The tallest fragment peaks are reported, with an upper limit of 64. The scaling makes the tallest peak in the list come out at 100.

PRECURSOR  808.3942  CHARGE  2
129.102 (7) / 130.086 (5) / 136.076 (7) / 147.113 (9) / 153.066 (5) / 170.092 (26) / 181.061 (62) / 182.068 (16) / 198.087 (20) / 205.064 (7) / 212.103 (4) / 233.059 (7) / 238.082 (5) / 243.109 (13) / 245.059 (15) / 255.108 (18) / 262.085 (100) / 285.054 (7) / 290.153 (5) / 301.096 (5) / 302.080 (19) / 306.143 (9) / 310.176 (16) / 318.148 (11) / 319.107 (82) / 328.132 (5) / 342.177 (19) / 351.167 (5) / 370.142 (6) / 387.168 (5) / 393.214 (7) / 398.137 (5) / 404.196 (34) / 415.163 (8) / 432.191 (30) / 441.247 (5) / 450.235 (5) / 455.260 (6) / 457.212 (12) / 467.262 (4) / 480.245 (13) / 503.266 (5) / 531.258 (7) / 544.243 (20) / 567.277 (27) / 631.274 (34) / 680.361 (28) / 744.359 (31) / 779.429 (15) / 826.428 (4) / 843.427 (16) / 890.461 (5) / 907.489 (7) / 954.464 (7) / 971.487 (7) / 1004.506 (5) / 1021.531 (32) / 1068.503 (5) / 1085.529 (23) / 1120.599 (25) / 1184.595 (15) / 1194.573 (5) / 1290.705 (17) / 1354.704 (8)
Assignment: NM(+15.99)GLVNQVLSSM(+15.99)YK, probability 99%
Mods: oxidation on M2 and oxidation on M12
Molecular formula: C68H114N18O23S2
Theoretical neutral mass: 1614.7746 Da
Precursor error: -0.4 ppm
Explained intensity: 81%
Bonds covered: 12 of 13
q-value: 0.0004
Fragment annotation: {"y1-H2O": 129.102, "y1-NH3": 130.086, "immonium Y": 136.076, "y1": 147.113, "b2-CH4SO": 198.087, "internal-M(+15.99)G": 205.064, "internal-NQ": 243.109, "b2-NH3": 245.059, "b3-CH4SO": 255.108, "b2": 262.085, "b3-H2O": 301.096, "b3-NH3": 302.080, "y2": 310.176, "internal-M(+15.99)GL": 318.148, "b3": 319.107, "internal-VNQ": 342.177, "y3-CH4SO": 393.214, "internal-SM(+15.99)Y": 398.137, "a4": 404.196, "b4-NH3": 415.163, "b4": 432.191, "internal-VNQV": 441.247, "internal-LVNQ": 455.260, "y3": 457.212, "b5-CH4SO": 467.262, "y4-CH4SO": 480.245, "a5": 503.266, "b5": 531.258, "y4": 544.243, "y5-CH4SO": 567.277, "y5": 631.274, "y6-CH4SO": 680.361, "y6": 744.359, "y7-CH4SO": 779.429, "y7": 843.427, "y8-CH4SO": 907.489, "y8-NH3": 954.464, "y8": 971.487, "y9-CH4SO": 1021.531, "y9-NH3": 1068.503, "y9": 1085.529, "y10-CH4SO": 1120.599, "y10": 1184.595, "y12-CH4SO": 1290.705, "y12": 1354.704}

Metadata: Species in the dataset: Spodoptera frugiperda and Trichoplusia ni. The sample: strain: Sf21; material: cells; extract: tryptic peptides, high pH reversed-phase prefractionated; method: MaxQuant Andromeda peak list, HCD FTMS. Proteins were proteolysed with trypsin. Where isotope peaks gave a fragment's charge, it was converted to its singly charged m/z.